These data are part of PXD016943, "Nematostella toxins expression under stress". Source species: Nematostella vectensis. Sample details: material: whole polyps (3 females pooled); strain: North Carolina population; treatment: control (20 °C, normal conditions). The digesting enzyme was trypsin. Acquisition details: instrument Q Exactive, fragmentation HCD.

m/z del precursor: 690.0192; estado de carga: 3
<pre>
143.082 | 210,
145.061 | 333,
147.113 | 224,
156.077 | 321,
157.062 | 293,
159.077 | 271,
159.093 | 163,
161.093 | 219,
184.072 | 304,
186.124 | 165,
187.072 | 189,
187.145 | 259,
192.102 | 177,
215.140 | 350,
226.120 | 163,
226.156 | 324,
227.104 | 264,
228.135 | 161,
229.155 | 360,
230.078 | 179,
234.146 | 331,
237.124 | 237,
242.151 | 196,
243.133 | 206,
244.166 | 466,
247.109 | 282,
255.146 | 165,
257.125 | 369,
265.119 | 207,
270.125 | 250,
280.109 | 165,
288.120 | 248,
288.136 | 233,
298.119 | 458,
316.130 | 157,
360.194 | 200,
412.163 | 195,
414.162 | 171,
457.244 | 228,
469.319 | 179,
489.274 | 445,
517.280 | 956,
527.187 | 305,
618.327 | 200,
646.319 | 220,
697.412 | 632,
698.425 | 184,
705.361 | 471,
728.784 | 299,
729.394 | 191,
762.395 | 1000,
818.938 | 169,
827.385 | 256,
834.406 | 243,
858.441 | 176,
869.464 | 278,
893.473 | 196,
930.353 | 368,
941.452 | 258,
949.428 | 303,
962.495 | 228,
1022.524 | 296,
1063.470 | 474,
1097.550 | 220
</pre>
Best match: (carb)-TGETLPEIEDKDPMPKPK [35%]
Ion assignments:
147.113  y1
244.166  y2
469.319  y4
697.412  y6
762.395  y13^2
818.938  y14^2
869.464  y15^2
962.495  y17^2
145.061  b1
226.156  y2-H2O
705.361  y12-NH3^2
184.072  b2-H2O
414.162  b4-H2O
288.120  int(GET)